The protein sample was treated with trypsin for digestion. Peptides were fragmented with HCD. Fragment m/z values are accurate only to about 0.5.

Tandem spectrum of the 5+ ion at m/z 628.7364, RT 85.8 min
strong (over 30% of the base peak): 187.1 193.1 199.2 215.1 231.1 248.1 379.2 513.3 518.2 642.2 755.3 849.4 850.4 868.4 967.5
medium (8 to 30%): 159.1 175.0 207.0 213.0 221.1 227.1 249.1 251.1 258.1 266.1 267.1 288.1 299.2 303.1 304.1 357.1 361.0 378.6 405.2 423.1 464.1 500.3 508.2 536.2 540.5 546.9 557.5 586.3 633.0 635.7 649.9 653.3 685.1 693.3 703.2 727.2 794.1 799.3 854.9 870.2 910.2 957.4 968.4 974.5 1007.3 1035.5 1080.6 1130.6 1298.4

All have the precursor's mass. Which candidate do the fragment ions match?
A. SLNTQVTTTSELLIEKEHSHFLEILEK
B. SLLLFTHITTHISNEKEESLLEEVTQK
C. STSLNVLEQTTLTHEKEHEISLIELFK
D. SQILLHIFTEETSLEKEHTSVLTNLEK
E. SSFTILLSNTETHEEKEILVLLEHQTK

(E)
Matched b and y fragment ions: 5 for A, 7 for B, 4 for C, 3 for D and 18 for E.

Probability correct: 99%
Marked peaks: 175.0 b2+, 231.1 y2-NH3+, 248.1 y2+, 304.1 b3-H2O+, 405.2 b4-H2O+, 423.1 b4+, 513.3 y4+, 518.2 b5-H2O+, 536.2 b5+, 642.2 y5+, 649.9 y16+++ or b17+++, 755.3 y6+, 849.4 b8+, 850.4 b8+ isotope, 854.9 y14++, 868.4 y7+, 967.5 y8+, 968.4 y8+ isotope, 974.5 y16++ or b17++, 1080.6 y9+